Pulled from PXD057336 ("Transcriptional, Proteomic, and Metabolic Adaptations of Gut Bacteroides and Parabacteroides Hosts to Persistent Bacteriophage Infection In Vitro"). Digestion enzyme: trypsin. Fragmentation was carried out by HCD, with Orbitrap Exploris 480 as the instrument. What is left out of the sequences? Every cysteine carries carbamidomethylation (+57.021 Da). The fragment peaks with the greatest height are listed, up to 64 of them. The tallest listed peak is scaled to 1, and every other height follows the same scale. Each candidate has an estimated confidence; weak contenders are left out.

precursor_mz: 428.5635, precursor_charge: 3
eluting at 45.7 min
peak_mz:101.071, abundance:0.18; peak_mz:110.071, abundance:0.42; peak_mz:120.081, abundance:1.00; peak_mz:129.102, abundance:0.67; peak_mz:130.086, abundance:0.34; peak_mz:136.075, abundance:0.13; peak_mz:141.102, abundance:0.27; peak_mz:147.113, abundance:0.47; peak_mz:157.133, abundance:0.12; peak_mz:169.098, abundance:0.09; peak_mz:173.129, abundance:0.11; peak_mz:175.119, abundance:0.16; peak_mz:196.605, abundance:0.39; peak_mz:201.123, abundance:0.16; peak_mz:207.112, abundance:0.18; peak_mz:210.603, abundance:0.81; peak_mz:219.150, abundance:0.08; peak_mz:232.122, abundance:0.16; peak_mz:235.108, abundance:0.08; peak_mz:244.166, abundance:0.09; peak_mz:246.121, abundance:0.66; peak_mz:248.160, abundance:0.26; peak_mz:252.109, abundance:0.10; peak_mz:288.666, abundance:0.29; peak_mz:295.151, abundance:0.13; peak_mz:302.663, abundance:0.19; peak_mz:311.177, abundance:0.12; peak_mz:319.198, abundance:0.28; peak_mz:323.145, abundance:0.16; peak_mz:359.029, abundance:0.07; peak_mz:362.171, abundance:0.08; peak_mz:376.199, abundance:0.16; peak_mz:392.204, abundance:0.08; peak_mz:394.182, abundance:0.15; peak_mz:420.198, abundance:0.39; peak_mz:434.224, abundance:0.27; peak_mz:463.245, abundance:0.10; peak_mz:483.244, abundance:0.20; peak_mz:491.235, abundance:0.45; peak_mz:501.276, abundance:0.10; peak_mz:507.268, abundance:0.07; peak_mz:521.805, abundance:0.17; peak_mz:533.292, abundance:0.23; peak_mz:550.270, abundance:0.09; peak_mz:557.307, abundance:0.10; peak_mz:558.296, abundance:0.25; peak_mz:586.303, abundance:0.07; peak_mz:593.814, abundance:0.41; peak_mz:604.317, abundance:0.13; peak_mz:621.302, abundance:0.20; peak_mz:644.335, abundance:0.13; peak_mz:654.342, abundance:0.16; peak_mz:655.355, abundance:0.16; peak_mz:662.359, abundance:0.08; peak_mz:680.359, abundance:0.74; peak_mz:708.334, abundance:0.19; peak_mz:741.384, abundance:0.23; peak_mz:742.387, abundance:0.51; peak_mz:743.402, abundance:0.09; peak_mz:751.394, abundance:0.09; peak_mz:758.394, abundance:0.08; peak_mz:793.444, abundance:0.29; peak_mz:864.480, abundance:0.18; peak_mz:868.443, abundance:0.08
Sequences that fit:
1) PAGGHAIFVDATK (confidence 99%)
Modified residues: none
Chemical formula: C58H90N16O17
Monoisotopic mass: 1282.6670 Da
Backbone bonds with an ion: 11 of 12
Residues whose order the peaks leave open: none
Peak assignments:
mz,ion
110.071,immonium H
120.081,immonium F
129.102,y1-H2O
130.086,y1-NH3
141.102,a2
147.113,y1
169.098,b2
210.603,b5++
246.121,b6++
248.160,y2
252.109,GGH internal
302.663,b7++
319.198,y3
323.145,AGGH internal
362.171,FVD internal
376.199,b8++
392.204,a5
420.198,b5
434.224,y4
483.244,b10++
491.235,b6
501.276,y9++
533.292,y5
558.296,y11++
586.303,b7-H2O
593.814,y12++
604.317,b7
680.359,y6
751.394,b8
793.444,y7
864.480,y8